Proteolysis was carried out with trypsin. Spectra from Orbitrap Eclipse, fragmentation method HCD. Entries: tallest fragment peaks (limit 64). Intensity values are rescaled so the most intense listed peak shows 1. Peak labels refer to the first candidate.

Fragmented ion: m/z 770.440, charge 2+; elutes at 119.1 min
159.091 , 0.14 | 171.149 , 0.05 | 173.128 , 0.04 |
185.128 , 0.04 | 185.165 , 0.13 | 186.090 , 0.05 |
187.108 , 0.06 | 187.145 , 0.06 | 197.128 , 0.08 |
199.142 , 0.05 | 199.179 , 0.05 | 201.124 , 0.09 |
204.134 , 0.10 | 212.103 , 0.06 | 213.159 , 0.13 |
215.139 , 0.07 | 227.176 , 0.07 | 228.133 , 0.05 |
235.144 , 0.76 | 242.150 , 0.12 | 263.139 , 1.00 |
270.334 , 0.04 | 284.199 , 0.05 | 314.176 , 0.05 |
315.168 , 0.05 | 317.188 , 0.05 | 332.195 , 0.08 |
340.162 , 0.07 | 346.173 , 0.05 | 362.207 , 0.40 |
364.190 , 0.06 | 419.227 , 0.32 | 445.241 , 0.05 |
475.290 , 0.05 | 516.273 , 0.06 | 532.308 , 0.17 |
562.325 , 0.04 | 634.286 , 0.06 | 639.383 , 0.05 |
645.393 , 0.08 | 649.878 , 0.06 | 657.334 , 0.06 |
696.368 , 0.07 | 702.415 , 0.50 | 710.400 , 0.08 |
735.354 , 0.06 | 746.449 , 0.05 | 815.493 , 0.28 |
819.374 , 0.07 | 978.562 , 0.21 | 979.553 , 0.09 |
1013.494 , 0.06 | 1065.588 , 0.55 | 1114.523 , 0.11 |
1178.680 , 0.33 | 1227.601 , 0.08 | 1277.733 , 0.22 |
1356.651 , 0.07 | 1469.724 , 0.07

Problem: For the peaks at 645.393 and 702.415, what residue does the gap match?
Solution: The step is 57.022; glycine (G) has residue mass 57.021 and matches it.

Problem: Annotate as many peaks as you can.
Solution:
  204.134 y2
  332.195 y3
  419.227 y4
  532.308 y5
  645.393 y6
  702.415 y7
  815.493 y8
  978.562 y9
  1065.588 y10
  1178.680 y11
  1277.733 y12
  639.383 y12++
  263.139 b2
  362.207 b3
  475.290 b4
  562.325 b5
  187.108 y2-NH3
  315.168 y3-NH3
  235.144 a2
  171.149 internal VV-CO
  173.128 internal LS-CO
  185.165 internal VL-CO
  199.142 internal VV
  199.179 internal LL-CO
  201.124 internal LS
  213.159 internal VL
  227.176 internal LL
  284.199 internal LGL

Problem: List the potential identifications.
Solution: YVVLSYLGLLSQGK - 0.99

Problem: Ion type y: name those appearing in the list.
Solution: y2, y3, y4, y5, y6, y7, y8, y9, y10, y11 and y12.

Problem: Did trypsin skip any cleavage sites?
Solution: None present.

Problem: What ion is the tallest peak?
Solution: m/z 263.139 is identified as b2, representing the first 2 residues (YV), charge 1+.

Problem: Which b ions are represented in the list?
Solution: b2, b3, b4 and b5.